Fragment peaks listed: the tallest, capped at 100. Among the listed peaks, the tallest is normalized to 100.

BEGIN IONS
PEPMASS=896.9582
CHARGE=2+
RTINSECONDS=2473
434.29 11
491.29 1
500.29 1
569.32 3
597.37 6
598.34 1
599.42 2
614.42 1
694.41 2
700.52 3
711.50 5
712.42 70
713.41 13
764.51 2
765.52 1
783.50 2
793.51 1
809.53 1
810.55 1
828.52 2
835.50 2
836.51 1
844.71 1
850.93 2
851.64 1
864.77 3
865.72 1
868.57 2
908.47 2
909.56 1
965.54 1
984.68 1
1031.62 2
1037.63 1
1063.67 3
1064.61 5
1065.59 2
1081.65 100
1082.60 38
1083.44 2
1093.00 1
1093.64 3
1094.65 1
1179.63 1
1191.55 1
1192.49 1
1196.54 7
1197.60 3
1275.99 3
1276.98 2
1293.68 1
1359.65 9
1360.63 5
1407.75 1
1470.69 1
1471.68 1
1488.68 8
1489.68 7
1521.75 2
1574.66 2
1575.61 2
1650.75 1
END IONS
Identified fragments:
| m/z | ion |
|---|---|
| 500.29 | y4 |
| 700.52 | y6 |
| 1081.65 | y10 |
| 1196.54 | y11 |
| 1359.65 | y12 |
| 434.29 | b1 |
| 597.37 | b2 |
| 712.42 | b3 |
| 908.47 | b5 |
| 965.54 | b6 |
| 1093.64 | b7 |
| 1293.68 | b9 |
| 1407.75 | b10 |
| 1521.75 | b11 |
| 1063.67 | y10-H2O |
| 1064.61 | y10-NH3 |
| 694.41 | b3-H2O |
| 569.32 | a2 |
| 598.34 | b2 isotope |
| 713.41 | b3 isotope |
| 909.56 | b5 isotope |
| 1082.60 | y10 isotope |
| 1094.65 | b7 isotope |
| 1197.60 | y11 isotope |
| 1360.63 | y12 isotope |
Sequence: [+304.2054]-EYDPVGQTVNNPR (near certain, 99%)
Formula: C70[13C]7H121N22[15N]O26
Monoisotopic mass: 1791.9058 Da
Error: -2.2 ppm
Matched intensity: 80%
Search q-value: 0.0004
Residues the ladder does not order: P4-V5, T8-V9, P12-R13

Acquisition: The sample is from Rattus rattus. Conditions of this sample: material: INS-1E insulinoma cells; strain: INS-1E. Proteolysis: trypsin. How were the spectra acquired? On LTQ Orbitrap Velos, using CID. Fragment m/z values are accurate only to about 0.5.